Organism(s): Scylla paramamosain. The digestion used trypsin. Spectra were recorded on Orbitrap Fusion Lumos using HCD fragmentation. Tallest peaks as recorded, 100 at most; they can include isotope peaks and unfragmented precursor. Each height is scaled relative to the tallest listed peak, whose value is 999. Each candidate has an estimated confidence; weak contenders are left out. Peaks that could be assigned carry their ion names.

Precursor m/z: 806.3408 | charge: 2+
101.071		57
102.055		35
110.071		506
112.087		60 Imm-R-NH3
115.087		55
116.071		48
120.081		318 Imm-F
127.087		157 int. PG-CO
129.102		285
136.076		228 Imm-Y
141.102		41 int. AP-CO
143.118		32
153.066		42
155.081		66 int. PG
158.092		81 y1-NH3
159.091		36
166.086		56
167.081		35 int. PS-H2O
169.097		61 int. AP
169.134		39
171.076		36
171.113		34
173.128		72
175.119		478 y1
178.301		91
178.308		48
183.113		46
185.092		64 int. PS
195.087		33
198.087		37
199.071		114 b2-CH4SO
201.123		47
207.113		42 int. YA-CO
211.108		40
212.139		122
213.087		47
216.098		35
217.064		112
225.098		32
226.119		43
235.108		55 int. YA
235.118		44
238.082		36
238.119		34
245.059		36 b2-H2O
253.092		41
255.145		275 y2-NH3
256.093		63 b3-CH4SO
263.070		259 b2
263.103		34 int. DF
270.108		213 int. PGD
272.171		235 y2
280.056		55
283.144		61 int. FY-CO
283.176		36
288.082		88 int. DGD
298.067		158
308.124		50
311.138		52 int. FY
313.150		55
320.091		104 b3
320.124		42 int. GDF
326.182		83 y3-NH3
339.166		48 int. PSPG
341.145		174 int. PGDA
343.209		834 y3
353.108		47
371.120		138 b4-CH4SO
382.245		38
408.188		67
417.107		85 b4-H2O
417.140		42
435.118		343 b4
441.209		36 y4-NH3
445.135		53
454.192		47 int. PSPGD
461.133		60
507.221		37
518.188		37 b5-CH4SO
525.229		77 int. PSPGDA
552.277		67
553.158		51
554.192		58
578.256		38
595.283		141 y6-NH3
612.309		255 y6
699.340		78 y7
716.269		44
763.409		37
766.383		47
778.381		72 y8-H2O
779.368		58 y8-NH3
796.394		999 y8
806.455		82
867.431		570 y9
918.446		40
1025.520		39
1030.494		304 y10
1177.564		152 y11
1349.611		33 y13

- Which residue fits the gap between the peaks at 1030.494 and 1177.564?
  They sit 147.070 apart, and that matches phenylalanine (F) (residue mass 147.068).

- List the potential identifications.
  M(+15.99)DGDFYAPSPGDAPR (very strong)

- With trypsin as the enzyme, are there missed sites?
  Zero.

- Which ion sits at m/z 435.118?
  m/z 435.118 corresponds to b4, i.e. the first 4 residues (MDGD), charge 1+.

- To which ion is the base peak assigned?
  mz=796.394; ion=y8; description=the last 8 residues (PSPGDAPR), charge 1+